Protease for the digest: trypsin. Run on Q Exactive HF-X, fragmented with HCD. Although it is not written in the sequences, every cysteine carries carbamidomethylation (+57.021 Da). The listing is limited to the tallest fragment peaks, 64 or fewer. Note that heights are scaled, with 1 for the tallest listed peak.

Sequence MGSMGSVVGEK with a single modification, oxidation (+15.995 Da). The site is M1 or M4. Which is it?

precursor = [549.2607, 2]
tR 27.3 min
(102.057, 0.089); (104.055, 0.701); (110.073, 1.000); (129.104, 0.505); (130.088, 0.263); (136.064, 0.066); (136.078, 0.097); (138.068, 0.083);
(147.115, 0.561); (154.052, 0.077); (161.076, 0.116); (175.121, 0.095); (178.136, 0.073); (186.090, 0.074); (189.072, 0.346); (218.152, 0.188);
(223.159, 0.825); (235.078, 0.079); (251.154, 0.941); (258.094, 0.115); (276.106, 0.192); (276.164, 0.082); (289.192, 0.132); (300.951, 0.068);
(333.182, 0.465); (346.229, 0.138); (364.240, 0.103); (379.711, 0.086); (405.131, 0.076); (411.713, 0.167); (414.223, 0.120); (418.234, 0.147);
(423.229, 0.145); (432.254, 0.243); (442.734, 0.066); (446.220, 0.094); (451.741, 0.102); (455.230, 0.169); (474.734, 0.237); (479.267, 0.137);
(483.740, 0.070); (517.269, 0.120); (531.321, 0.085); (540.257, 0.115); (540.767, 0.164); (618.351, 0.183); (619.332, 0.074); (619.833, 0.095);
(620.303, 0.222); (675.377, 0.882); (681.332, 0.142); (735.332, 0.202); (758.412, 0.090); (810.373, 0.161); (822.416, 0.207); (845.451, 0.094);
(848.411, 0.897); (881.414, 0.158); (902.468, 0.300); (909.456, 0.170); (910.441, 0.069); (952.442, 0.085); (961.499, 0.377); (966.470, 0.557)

The evidence from b2 at 189.072, y8 at 822.416 and y10 at 966.470 fits M4 and not M1. With the modification at M4, the peptide reads MGSM(ox)GSVVGEK.

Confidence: 0.99
Peak assignments:
y7	675.377
M immonium	104.055
y1	147.115
y10	966.470
y1-H2O	129.104
y3	333.182
b2	189.072
y10-CH4SO	902.468
y1-NH3	130.088
y4	432.254
y10-H2O 2+	474.734
y8	822.416
b3	276.106
y6	618.351
y9	909.456
y9 2+	455.230
y8 2+	411.713
y9-CH4SO 2+	423.229
a2	161.076
b3-H2O	258.094
precursor-H2O 2+	540.257
y10-CH4SO 2+	451.741
y9-CH4SO	845.451
y9-H2O 2+	446.220
y8-CH4SO	758.412
E immonium	102.057
y8-CH4SO 2+	379.711
y5	531.321
y2	276.164
b4-H2O	405.131
y10 2+	483.740
Probable co-eluting peptide: HLIDSDEAAK, 2+, precursor 549.78. Ions: y2 218.152, b2 251.154, y3 289.192, b3 364.240, y4 418.234, b4 479.267, y6 620.303, b6 681.332, y7 735.332, b7 810.373, y8 848.411, b8 881.414, y9 961.499